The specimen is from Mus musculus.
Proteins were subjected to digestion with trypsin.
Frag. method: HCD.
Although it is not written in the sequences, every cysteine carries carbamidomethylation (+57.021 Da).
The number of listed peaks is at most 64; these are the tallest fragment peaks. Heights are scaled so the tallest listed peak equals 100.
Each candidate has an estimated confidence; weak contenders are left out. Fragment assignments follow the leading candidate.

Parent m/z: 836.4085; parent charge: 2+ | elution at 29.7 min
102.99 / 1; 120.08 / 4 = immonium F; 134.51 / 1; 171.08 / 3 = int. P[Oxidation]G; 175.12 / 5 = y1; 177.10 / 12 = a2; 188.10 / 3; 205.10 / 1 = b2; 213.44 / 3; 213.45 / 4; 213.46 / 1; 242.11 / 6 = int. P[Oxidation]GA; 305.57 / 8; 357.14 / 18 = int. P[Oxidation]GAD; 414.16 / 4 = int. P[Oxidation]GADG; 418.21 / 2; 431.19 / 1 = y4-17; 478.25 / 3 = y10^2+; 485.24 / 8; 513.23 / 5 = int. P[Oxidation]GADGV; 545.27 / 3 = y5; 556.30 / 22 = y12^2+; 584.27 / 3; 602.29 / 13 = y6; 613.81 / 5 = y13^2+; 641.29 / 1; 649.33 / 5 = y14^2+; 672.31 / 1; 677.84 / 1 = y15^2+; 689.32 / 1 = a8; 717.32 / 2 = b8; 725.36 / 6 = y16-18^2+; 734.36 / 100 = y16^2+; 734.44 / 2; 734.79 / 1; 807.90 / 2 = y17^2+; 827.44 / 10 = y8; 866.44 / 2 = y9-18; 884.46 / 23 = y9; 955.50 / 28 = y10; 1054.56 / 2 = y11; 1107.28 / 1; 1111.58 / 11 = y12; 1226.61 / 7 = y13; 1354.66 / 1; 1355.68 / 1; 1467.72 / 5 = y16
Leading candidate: GFP[Oxidation]GADGVAGPKGPSGER, 0.90
PTMs: oxidation on P3; Chemical formula: C71H110N22O25; Calculated mass: 1670.8012 Da; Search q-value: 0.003; Protein: Collagen alpha-1(I) chain (Col1a1, P11087); Residues: 483-500; Neutral mass: 1670.802 Da; Order taken from the database: P11-K12, P14-E17